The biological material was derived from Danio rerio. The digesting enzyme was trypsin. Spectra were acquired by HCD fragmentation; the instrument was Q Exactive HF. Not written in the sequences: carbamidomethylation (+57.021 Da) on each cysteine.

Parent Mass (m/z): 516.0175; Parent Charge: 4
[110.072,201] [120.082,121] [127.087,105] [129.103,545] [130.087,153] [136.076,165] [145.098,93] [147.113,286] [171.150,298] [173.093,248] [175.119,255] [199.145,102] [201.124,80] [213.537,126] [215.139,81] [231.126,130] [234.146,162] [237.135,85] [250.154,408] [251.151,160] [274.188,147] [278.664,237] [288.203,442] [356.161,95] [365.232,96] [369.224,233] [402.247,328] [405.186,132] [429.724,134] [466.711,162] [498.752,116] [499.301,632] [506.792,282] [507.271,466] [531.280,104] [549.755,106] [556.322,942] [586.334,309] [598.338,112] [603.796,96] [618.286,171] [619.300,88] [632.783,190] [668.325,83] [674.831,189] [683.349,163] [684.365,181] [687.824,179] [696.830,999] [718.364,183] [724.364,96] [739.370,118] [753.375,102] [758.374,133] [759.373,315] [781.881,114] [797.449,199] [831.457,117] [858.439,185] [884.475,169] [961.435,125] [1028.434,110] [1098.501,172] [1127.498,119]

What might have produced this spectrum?
#1 KHVSEQDRPEEGLGPNIR	0.99

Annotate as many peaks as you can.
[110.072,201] [imm H] [120.082,121] [none] [127.087,105] [none] [129.103,545] [none] [130.087,153] [none] [136.076,165] [none] [145.098,93] [none] [147.113,286] [none] [171.150,298] [none] [173.093,248] [none] [175.119,255] [y1] [199.145,102] [none] [201.124,80] [none] [213.537,126] [none] [215.139,81] [none] [231.126,130] [none] [234.146,162] [none] [237.135,85] [none] [250.154,408] [y4++] [251.151,160] [none] [274.188,147] [none] [278.664,237] [y5++] [288.203,442] [y2] [356.161,95] [none] [365.232,96] [b3] [369.224,233] [none] [402.247,328] [y3] [405.186,132] [none] [429.724,134] [none] [466.711,162] [none] [498.752,116] [none] [499.301,632] [y4] [506.792,282] [none] [507.271,466] [none] [531.280,104] [none] [549.755,106] [none] [556.322,942] [y5] [586.334,309] [none] [598.338,112] [none] [603.796,96] [b10++] [618.286,171] [none] [619.300,88] [none] [632.783,190] [none] [668.325,83] [b11++] [674.831,189] [none] [683.349,163] [none] [684.365,181] [none] [687.824,179] [b12-H2O++] [696.830,999] [b12++] [718.364,183] [none] [724.364,96] [none] [739.370,118] [none] [753.375,102] [b13++] [758.374,133] [none] [759.373,315] [none] [781.881,114] [b14++] [797.449,199] [none] [831.457,117] [none] [858.439,185] [none] [884.475,169] [none] [961.435,125] [none] [1028.434,110] [none] [1098.501,172] [none] [1127.498,119] [none]

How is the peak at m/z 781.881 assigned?
The ion b14++ gives the peak at m/z 781.881; it corresponds to the first 14 residues (KHVSEQDRPEEGLG), charge 2+.